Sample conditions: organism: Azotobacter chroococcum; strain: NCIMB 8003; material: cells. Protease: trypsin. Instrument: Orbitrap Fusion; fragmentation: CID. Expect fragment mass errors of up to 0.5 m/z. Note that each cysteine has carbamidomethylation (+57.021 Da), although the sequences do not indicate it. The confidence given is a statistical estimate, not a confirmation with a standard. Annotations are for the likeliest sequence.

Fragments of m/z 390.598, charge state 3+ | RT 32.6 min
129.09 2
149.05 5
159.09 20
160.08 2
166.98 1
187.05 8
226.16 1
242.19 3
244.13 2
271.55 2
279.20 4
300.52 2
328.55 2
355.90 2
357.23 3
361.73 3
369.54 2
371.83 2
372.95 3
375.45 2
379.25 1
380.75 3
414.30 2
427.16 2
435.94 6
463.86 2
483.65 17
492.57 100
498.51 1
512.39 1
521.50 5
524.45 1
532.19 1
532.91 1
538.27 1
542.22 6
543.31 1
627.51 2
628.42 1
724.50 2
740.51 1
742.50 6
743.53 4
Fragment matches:
ion	m/z
y3 +LPK	357.23
y7	742.50
y8^2 +K	435.94
y9^2 +L	492.57
b2 +SV	187.05
y1-H2O	129.09
a2	159.09
y9-H2O^2 or y9-NH3^2	483.65
Sequence: SVLKSIGKLPK
Conf.: confident
Mods: none
Calculated mass: 1168.7543 Da
Share of listed intensity explained: 68%
Stretches of unproven order: S1-V2, S5-K8, L9-K11